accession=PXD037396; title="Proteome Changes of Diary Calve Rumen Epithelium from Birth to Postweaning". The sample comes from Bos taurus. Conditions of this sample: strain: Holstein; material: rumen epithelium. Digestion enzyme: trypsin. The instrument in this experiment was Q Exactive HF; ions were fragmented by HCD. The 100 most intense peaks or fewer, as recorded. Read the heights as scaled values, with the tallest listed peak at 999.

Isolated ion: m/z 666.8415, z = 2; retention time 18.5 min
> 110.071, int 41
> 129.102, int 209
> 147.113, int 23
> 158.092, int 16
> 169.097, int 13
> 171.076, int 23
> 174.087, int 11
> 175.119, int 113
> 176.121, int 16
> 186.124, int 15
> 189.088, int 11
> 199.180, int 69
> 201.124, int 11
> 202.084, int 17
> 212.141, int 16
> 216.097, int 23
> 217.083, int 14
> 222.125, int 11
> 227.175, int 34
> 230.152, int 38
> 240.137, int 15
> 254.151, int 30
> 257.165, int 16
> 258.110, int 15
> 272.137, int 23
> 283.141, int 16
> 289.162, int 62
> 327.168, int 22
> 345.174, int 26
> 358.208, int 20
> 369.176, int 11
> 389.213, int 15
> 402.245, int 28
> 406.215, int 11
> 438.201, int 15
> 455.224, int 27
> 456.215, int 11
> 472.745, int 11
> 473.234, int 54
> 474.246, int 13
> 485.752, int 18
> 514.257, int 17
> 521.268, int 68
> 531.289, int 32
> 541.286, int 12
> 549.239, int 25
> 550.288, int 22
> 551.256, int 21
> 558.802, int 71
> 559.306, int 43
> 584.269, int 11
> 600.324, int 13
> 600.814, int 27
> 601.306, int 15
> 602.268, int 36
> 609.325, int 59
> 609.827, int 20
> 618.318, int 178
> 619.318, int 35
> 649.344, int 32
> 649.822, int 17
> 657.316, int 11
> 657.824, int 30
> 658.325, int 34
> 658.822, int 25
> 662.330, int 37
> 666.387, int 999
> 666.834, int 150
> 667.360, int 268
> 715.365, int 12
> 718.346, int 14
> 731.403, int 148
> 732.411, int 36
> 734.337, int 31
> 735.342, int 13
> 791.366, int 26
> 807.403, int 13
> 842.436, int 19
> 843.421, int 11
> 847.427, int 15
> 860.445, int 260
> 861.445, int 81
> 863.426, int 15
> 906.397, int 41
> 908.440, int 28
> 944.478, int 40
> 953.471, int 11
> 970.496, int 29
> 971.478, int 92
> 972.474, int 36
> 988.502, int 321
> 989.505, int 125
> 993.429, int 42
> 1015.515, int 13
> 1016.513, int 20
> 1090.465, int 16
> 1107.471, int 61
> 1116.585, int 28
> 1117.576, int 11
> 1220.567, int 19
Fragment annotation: y1-NH3 at 158.092; y1 at 175.119; y1 13C at 176.121; a2 at 189.088; int(IS) at 201.124; b2 at 217.083; int(QE) at 258.110; y2-NH3 at 272.137; y2 at 289.162; b3-H2O at 327.168; b3 at 345.174; int(TKQ) at 358.208; y3 at 402.245; b4-H2O at 455.224; b4 at 473.234; y8-H2O++ at 485.752; y4-NH3 at 514.257; y4 at 531.289; y9-NH3++ at 550.288; y9++ at 558.802; y9++ 13C at 559.306; b5-H2O at 584.269; y10-H2O++ at 600.324; y10-NH3++ at 600.814; b5 at 602.268; y10++ at 609.325; y10++ 13C at 609.827; y5 at 618.318; y5 13C at 619.318; parent-NH3++ at 658.325; parent-NH3++ 13C at 658.822; b6 at 715.365; y6 at 731.403; y6 13C at 732.411; y7-H2O at 842.436; y7-NH3 at 843.421; y7 at 860.445; y7 13C at 861.445; y8-H2O at 970.496; y8-NH3 at 971.478; y8-NH3 13C at 972.474; y8 at 988.502; y8 13C at 989.505; y9 at 1116.585
Candidate: N[Deamidated]TKQEISEINR
Confidence in the match: 0.99
Modified residues: deamidation on N1; Theoretical neutral mass: 1331.6681 Da; Mass error: +0.3 ppm; Bonds covered: 10 of 10; Observed mass: 1331.668 Da